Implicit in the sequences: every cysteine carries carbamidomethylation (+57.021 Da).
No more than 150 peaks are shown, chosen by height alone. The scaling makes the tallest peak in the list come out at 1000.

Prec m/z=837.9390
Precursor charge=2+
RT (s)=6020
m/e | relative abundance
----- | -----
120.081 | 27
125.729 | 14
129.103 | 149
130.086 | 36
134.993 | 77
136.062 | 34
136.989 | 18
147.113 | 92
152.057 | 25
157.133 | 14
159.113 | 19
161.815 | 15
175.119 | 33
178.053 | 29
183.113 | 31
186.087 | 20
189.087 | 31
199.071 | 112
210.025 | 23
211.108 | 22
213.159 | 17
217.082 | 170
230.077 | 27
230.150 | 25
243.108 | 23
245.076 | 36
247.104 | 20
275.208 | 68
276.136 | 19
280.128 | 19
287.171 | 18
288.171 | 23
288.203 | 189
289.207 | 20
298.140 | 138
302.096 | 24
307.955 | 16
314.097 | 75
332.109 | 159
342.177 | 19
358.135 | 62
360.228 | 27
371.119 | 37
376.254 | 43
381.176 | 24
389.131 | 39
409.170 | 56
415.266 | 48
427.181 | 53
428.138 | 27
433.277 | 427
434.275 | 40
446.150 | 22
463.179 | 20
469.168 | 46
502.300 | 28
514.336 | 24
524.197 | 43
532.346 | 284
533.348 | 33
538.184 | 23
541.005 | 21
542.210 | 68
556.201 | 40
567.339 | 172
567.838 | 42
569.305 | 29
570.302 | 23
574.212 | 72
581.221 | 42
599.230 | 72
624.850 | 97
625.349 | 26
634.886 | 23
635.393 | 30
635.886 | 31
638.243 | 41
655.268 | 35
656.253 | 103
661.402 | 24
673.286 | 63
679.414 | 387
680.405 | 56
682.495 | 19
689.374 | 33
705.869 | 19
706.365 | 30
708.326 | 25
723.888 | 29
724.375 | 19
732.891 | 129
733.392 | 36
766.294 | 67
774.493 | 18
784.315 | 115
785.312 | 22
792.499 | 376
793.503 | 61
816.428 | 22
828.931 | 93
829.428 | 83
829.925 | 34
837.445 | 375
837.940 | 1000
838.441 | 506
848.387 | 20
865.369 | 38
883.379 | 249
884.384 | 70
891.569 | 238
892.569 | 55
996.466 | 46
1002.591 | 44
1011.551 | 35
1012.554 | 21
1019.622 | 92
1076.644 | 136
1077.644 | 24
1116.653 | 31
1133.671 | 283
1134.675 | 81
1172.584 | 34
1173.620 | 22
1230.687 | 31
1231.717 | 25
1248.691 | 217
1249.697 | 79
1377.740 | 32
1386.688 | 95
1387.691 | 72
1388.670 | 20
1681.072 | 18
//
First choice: [-17.0265]-QVSEDGGQVLFVGTKK
Assignment confidence: secure
Chemical formula: C74H119N19O25
Calculated monoisotopic mass: 1673.8625 Da
Bond coverage: 14 of 15
Protein match: Small ribosomal subunit protein uS2 (rpsB, P66543)
Protein positions: 59-74
Measured neutral mass: 1673.863 Da
Residues whose order the peaks leave open: Q1-V2
Assigned peaks: 147.113 -> y1, 275.208 -> y2, 376.254 -> y3, 433.277 -> y4, 532.346 -> y5, 679.414 -> y6, 792.499 -> y7, 891.569 -> y8, 1019.622 -> y9, 1076.644 -> y10, 1133.671 -> y11, 567.339 -> y11++, 1248.691 -> y12, 624.850 -> y12++, 1377.740 -> y13, 689.374 -> y13++, 732.891 -> y14++, 211.108 -> b2, 298.140 -> b3, 427.181 -> b4, 542.210 -> b5, 599.230 -> b6, 656.253 -> b7, 784.315 -> b8, 883.379 -> b9, 996.466 -> b10, 129.103 -> y1-H2O, 130.086 -> y1-NH3, 415.266 -> y4-H2O, 514.336 -> y5-H2O, 661.402 -> y6-H2O, 774.493 -> y7-H2O, 1002.591 -> y9-NH3, 1116.653 -> y11-NH3, 1230.687 -> y12-H2O, 723.888 -> y14-H2O++, 724.375 -> y14-NH3++, 280.128 -> b3-H2O, 409.170 -> b4-H2O, 524.197 -> b5-H2O, 581.221 -> b6-H2O, 638.243 -> b7-H2O, 766.294 -> b8-H2O, 865.369 -> b9-H2O, 183.113 -> a2, 828.931 -> precursor-H2O++, 837.940 -> precursor++, 186.087 -> internal-GQ, 189.087 -> internal-SE-CO, 199.071 -> internal-SE-H2O, 213.159 -> internal-VL, 217.082 -> internal-SE, 230.077 -> internal-DGG, 230.150 -> internal-TK, 243.108 -> internal-GGQ, 245.076 -> internal-ED, 287.171 -> internal-GTK, 302.096 -> internal-EDG, 314.097 -> internal-SED-H2O, 332.109 -> internal-SED, 342.177 -> internal-GGQV, 358.135 -> internal-DGGQ, 360.228 -> internal-VLF, 389.131 -> internal-SEDG, 120.081 -> imm(F), 533.348 -> y5 isotope, 567.838 -> y11++ isotope, 625.349 -> y12++ isotope, 733.392 -> y14++ isotope, 785.312 -> b8 isotope, 793.503 -> y7 isotope, 829.428 -> precursor-H2O++ isotope, 829.925 -> precursor-H2O++ 2nd isotope, 838.441 -> precursor++ isotope, 884.384 -> b9 isotope, 892.569 -> y8 isotope, 1077.644 -> y10 isotope, 1134.675 -> y11 isotope, 1249.697 -> y12 isotope

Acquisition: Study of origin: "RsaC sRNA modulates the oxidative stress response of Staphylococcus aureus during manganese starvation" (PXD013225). Organism: Staphylococcus aureus. The sample: material: cytoplasmic proteins; method: label-free nanoLC-MS/MS. Proteins were digested with trypsin.